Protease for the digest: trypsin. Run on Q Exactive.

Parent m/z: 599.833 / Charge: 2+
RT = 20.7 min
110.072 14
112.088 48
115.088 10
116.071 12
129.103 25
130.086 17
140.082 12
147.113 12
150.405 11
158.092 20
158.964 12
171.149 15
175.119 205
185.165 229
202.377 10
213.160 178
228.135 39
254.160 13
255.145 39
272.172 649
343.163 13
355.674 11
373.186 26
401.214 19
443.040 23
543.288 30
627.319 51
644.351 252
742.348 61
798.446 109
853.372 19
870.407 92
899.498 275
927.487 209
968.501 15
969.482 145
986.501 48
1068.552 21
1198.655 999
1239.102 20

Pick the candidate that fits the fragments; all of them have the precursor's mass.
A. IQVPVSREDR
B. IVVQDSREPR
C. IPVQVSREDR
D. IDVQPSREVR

IVVQDSREPR, choice B. b and y ions with a match: 2 for A, 9 for B, 2 for C and 2 for D.

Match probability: 99%
Fragment ions: 112.088 imm R-NH3; 158.092 y1-NH3; 175.119 y1; 185.165 a2; 213.160 b2; 228.135 internal VQ; 254.160 y2-H2O; 255.145 y2-NH3; 272.172 y2; 343.163 internal VQD; 373.186 internal SRE; 401.214 y3; 543.288 y9^2+; 627.319 y5-NH3; 644.351 y5; 742.348 y6-NH3; 798.446 b7; 870.407 y7-NH3; 899.498 a8; 927.487 b8; 969.482 y8-NH3; 986.501 y8; 1068.552 y9-NH3; 1198.655 p